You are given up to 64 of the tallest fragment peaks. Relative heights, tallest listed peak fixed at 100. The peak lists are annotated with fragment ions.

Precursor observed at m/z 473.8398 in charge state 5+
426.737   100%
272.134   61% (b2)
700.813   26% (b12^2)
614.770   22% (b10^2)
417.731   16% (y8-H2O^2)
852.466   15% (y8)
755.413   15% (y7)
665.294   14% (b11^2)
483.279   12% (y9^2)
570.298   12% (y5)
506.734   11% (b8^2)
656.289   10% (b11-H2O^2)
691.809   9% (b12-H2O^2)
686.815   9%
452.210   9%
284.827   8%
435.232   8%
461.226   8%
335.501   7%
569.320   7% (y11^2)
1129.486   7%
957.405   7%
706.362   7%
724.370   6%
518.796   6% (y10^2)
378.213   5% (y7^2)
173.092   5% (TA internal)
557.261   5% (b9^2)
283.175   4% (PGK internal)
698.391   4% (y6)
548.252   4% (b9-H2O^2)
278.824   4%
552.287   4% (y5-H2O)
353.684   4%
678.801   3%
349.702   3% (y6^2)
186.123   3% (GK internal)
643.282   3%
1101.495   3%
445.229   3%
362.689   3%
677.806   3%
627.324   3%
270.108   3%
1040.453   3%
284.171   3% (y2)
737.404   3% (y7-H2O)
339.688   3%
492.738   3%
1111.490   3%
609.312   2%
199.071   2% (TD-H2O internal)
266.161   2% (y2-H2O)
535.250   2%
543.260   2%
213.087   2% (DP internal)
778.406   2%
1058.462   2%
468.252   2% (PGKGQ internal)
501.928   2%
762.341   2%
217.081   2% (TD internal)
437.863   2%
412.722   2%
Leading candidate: RDPPRETC(+57.02)TDTALPGKGQTHK
Confidence: 0.99
Modified residues: carbamidomethylation on C8 | Molecular formula: C97H161N33O34S | Calculated mass: 2364.1604 Da | Explained intensity: 55% | Protein match: Lamina-associated polypeptide 2, isoforms alpha/zeta (Tmpo, Q61033) | Location: 247-267 | Order taken from the database: R1-D2, P3-C8, G17-T19, H20-K21

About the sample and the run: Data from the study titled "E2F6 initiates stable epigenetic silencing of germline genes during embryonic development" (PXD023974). Taxon: Mus musculus. Recorded for this sample: strain: E14TG2a embryonic stem cells; material: nuclear extract; genotype: control (no tagged E2F6); treatment: anti-HA immunoprecipitation. Mass spectrometer used: Q Exactive Plus.